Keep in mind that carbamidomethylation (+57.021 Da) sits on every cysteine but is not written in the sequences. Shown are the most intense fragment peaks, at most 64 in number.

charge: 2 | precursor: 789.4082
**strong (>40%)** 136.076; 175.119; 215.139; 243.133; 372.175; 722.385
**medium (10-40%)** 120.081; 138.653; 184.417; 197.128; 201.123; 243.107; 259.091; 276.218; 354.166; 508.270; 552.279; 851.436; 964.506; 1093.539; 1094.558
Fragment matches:
120.081,Imm-F
175.119,y(1)
215.139,a(2)
243.133,b(2)
259.091,EE internal
354.166,b(3)-H2O
372.175,b(3)
552.279,y(4)
722.385,y(6)
851.436,y(7)
964.506,y(8)
1093.539,y(9)
Interpretation: LEELEIEGLTFER
Match confidence: very high, 99%
Modifications: none
Monoisotopic mass: 1576.7985 Da
Precursor error: +2.1 ppm
Share of listed intensity explained: 69%
Backbone bonds with an ion: 8 of 12
Observed mass: 1576.802 Da
Order taken from the database: L1-E2, G8-L9, T10-E12

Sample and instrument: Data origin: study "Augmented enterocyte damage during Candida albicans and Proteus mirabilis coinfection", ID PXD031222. The study covers Candida albicans and Proteus mirabilis HI4320. Sample conditions: strain: HI4320; medium: KBM cell culture medium; treatment: none (unconditioned medium); time: 5 h. Cleaved with trypsin. Spectrometer: Q Exactive HF.